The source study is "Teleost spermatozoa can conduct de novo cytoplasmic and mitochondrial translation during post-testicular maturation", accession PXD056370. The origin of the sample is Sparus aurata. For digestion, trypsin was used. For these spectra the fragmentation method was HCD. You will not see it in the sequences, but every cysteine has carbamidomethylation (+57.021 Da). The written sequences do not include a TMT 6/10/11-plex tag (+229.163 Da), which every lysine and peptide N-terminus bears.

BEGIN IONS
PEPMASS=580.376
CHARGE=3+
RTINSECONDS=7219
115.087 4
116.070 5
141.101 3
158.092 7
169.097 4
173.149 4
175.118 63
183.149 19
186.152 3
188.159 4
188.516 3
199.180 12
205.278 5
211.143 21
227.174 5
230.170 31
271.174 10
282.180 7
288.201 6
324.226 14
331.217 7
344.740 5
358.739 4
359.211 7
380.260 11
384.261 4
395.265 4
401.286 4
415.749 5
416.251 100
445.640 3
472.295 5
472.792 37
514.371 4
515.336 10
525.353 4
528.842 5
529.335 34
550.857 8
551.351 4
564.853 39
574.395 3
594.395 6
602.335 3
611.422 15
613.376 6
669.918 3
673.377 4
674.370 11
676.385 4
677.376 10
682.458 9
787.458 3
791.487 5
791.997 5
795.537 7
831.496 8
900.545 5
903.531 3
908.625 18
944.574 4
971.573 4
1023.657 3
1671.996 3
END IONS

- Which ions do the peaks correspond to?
  175.118 -> y1 +R, 288.201 -> y2 +I, 401.286 -> y3 +L, 514.371 -> y4 +L, 611.422 -> y5 +P, 682.458 -> y6 +A, 795.537 -> y7 +L, 908.625 -> y8 +I, 1023.657 -> y9 +D, 359.211 -> b1 +E, 358.739 -> b2^2 +K, 831.496 -> b3 +D, 416.251 -> b3^2, 944.574 -> b4 +I, 472.792 -> b4^2, 529.335 -> b5^2 +L, 564.853 -> b6^2 +A, 613.376 -> b7^2 +P, 669.918 -> b8^2 +L, 158.092 -> y1-NH3, 271.174 -> y2-NH3, 384.261 -> y3-NH3, 594.395 -> y5-NH3, 331.217 -> a1, 141.101 -> AP-CO internal, 169.097 -> AP internal, 183.149 -> PL-CO internal, 199.180 -> IL-CO internal, 211.143 -> PL internal, 227.174 -> IL internal, 282.180 -> LAP internal, 324.226 -> PLL internal, 395.265 -> ILAP internal, 230.170 -> tag ion

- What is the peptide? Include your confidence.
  {"EKDILAPLLIR": 0.99}

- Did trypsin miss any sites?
  No cut occurred after K2, so the count is 1.

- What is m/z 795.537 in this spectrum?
  The m/z 795.537 peak is y7, meaning the last 7 residues (LAPLLIR), charge 1+.

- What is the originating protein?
  Dynein regulatory complex subunit 7 (ccdc135, A0A671YPR0), residues 692 to 702.

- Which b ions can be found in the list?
  b1, b2, b3, b4, b5, b6, b7 and b8.